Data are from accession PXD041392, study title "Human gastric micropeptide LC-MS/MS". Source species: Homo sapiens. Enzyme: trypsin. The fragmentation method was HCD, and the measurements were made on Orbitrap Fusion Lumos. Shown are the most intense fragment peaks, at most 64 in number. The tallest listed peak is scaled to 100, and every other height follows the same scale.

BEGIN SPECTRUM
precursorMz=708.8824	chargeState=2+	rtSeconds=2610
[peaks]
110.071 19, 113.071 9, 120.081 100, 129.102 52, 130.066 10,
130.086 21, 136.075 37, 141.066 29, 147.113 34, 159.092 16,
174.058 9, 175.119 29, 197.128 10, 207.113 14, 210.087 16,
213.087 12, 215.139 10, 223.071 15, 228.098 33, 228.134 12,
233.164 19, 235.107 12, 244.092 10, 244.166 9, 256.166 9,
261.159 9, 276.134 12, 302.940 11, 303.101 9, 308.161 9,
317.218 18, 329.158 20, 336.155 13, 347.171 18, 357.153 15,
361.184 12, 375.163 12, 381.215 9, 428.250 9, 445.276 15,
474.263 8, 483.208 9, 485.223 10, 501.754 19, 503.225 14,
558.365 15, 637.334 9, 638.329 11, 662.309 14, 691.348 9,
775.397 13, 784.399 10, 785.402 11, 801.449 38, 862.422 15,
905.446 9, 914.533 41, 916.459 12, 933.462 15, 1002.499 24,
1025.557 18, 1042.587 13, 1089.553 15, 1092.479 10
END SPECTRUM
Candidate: (+26)-GGSFQLNELQGLK
Chance of being right: 85%
PTMs: an acetaldehyde adduct on the N-terminus | Precursor mass error: +6.6 ppm | Cleavages seen: 9 of 12 | Organism: Homo sapiens | Precursor neutral mass: 1415.750 Da | Order not shown by the fragments: G1-G2, N7-E8, G11-L12
Annotated peaks:
113.071: a(2)+
120.081: immonium F
129.102: y(1)-H2O+
130.086: y(1)-NH3+
141.066: b(2)+
147.113: y(1)+
207.113: int(SF-CO)
210.087: b(3)-H2O+
228.098: b(3)+
228.134: int(LN)
235.107: int(SF)
244.092: int(NE)
276.134: int(FQ)
317.218: y(3)+
347.171: a(4)+
357.153: b(4)-H2O+
375.163: b(4)+
428.250: y(4)-NH3+
445.276: y(4)+
503.225: b(5)+
558.365: y(5)+
801.449: y(7)+
914.533: y(8)+
1025.557: y(9)-NH3+
1042.587: y(9)+